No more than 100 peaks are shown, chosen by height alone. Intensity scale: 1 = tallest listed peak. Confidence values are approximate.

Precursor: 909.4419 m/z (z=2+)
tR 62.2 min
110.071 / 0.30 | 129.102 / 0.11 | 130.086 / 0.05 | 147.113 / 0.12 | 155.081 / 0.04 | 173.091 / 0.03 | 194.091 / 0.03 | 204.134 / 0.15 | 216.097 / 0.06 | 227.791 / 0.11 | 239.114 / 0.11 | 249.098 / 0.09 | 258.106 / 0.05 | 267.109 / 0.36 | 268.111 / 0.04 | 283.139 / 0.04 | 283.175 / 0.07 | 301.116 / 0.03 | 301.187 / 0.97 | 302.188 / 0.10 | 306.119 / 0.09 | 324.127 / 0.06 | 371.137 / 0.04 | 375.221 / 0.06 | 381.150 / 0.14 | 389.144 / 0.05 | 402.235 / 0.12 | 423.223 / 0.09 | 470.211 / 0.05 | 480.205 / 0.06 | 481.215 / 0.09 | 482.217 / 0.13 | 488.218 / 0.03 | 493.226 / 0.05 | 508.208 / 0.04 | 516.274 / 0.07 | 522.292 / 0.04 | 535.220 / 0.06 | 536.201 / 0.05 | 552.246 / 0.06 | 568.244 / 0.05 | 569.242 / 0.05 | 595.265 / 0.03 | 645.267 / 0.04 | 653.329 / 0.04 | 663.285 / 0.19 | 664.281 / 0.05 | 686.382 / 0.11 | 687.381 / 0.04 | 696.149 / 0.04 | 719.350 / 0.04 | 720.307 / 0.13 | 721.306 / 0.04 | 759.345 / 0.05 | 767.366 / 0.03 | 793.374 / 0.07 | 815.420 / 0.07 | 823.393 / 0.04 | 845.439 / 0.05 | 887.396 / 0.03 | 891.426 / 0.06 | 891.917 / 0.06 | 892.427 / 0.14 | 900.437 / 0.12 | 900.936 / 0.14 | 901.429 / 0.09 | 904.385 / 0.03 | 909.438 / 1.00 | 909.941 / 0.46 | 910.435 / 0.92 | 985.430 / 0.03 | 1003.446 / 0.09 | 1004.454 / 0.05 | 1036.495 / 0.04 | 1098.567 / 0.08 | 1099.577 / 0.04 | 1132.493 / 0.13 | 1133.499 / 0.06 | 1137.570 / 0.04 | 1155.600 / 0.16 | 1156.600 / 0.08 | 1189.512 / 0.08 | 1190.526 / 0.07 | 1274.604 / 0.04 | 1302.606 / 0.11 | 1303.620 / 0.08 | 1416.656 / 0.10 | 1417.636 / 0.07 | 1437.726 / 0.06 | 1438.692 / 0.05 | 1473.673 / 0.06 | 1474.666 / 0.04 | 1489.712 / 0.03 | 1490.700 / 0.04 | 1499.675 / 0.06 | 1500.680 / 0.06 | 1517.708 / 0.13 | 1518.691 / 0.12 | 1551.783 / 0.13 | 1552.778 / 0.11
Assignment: HEGGPGQGPSVEGLNTPGK (prob. 99%)
Modified residues: none
Calculated monoisotopic mass: 1816.8704 Da
Error: -0.6 ppm
Explained intensity: 78%
From protein: ADP-ribosylation factor GTPase-activating protein 3 (Arfgap3, Q9D8S3)
Position in protein: 187-205
Protein's organism: Mus musculus
Neutral mass: 1816.869 Da
Order taken from the database: H1-E2, P5-G6, P9-S10
Fragment matches: 147.11 -> y1, 204.13 -> y2, 301.19 -> y3, 402.24 -> y4, 516.27 -> y5, 686.38 -> y7, 815.42 -> y8, 1098.57 -> y11, 1155.60 -> y12, 1437.73 -> y15, 1551.78 -> y17, 267.11 -> b2, 324.13 -> b3, 381.15 -> b4, 535.22 -> b6, 663.29 -> b7, 720.31 -> b8, 904.39 -> b10, 1003.45 -> b11, 1132.49 -> b12, 1189.51 -> b13, 595.27 -> b13^2, 1302.61 -> b14, 1416.66 -> b15, 1517.71 -> b16, 759.35 -> b16^2, 129.10 -> y1-H2O, 130.09 -> y1-NH3, 283.18 -> y3-H2O, 1137.57 -> y12-H2O, 249.10 -> b2-H2O, 306.12 -> b3-H2O, 645.27 -> b7-H2O, 985.43 -> b11-H2O, 493.23 -> b11-H2O^2, 1499.68 -> b16-H2O, 239.11 -> a2, 1274.60 -> a14, 900.44 -> p-H2O^2, 909.44 -> p^2, 155.08 -> GP internal, 216.10 -> NT internal, 283.14 -> PGQ internal, 110.07 -> imm(H), 268.11 -> b2 iso1, 302.19 -> y3 iso1, 687.38 -> y7 iso1, 721.31 -> b8 iso1, 900.94 -> p-H2O^2 iso1, 909.94 -> p^2 iso1, 910.44 -> p^2 iso2, 1004.45 -> b11 iso1, 1099.58 -> y11 iso1, 1133.50 -> b12 iso1, 1156.60 -> y12 iso1, 1303.62 -> b14 iso1, 1500.68 -> b16-H2O iso1, 1552.78 -> y17 iso1

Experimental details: Species of origin: Mus musculus. Proteins were subjected to digestion with trypsin. Precursors were fragmented using HCD; instrument: Orbitrap Exploris 480.